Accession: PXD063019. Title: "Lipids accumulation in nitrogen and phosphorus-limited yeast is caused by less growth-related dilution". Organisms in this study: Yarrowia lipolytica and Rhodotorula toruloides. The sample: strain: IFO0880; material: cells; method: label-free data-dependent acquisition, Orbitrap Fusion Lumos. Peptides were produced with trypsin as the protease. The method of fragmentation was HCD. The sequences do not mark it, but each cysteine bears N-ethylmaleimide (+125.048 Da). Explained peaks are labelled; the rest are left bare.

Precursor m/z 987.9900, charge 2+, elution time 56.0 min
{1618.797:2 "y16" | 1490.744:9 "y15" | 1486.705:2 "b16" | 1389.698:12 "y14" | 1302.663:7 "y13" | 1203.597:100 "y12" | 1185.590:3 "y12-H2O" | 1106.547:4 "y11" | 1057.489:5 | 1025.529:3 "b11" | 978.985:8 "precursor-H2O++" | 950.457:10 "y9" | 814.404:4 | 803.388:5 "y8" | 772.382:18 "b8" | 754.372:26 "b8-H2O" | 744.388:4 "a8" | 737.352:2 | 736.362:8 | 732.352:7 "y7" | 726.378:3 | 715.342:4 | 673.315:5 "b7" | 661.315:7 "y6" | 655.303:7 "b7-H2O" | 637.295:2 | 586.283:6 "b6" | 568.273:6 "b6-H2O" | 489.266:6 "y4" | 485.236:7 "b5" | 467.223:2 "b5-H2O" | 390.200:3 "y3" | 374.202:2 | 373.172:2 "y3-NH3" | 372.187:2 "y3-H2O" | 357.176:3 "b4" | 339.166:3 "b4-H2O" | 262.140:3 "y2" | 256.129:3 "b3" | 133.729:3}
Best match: PGTTQTSVPGVFAAGDVQDK, confident
Modifications: none
Chemical formula: C85H135N23O31
Calculated monoisotopic mass: 1973.9694 Da
Explained intensity: 90%
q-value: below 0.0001
Order not fixed by the main ion series: P1-T3, G10-V11, G15-D16, D19-K20